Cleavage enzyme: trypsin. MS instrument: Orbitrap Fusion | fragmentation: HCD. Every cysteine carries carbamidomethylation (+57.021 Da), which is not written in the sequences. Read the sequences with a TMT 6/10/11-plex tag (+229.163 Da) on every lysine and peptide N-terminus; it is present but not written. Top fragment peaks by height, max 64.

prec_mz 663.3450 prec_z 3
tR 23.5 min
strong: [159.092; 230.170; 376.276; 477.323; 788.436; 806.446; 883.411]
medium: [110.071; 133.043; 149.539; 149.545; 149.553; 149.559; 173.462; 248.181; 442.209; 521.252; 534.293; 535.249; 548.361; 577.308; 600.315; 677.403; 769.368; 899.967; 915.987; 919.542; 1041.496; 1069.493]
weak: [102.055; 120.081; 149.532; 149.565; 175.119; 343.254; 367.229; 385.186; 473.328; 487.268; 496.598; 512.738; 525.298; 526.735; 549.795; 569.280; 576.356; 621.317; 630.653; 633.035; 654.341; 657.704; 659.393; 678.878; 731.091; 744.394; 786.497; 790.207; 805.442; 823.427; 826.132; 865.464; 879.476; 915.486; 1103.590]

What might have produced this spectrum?
HSAEN[Deamidated]NWIEEATK (confidence 98%)

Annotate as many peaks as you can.
ion	m/z
immonium E	102.055
immonium H	110.071
immonium W	159.092
tag ion	230.170
b1	367.229
y1	376.276
b5(2+)	385.186
b6(2+)	442.209
y2	477.323
b3	525.298
b7-NH3(2+)	526.735
b7(2+)	535.249
y3	548.361
b4	654.341
y4-H2O	659.393
y4	677.403
b5	769.368
y5-H2O	788.436
y5	806.446
b6	883.411
a7	1041.496
b7	1069.493

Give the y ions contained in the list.
y1, y2, y3, y4 and y5.

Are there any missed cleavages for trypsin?
There are none.

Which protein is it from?
Dynein axonemal light chain 1 (DNAL1, Q4LDG9), residues 156 to 168.